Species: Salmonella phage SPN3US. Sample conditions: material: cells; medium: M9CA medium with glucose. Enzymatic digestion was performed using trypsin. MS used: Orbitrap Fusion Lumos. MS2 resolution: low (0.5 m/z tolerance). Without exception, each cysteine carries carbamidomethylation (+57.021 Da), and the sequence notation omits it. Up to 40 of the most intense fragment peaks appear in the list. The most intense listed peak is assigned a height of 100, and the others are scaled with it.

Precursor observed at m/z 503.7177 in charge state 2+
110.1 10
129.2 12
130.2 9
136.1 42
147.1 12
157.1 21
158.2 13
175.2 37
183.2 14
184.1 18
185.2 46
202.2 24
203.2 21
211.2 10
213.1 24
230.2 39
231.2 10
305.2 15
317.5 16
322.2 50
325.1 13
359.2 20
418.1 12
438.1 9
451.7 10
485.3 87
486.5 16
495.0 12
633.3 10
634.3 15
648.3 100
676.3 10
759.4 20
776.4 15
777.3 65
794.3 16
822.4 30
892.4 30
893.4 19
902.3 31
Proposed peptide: NDEYYFR - high, 99%
Mods: none
Mass error: +1.6 ppm
Bond coverage: 6 of 6
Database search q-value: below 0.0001
Measured neutral mass: 1005.421 Da
Peak identities: 136.1 -> imm(Y) | 157.1 -> y1-H2O | 175.2 -> y1 | 202.2 -> a2 | 213.1 -> b2-NH3 | 230.2 -> b2 | 305.2 -> y2-NH3 | 322.2 -> y2 | 359.2 -> b3 | 485.3 -> y3 | 486.5 -> y3 13C | 495.0 -> p-H2O 2+ | 648.3 -> y4 | 759.4 -> y5-H2O | 777.3 -> y5 | 892.4 -> y6 | 893.4 -> y6 13C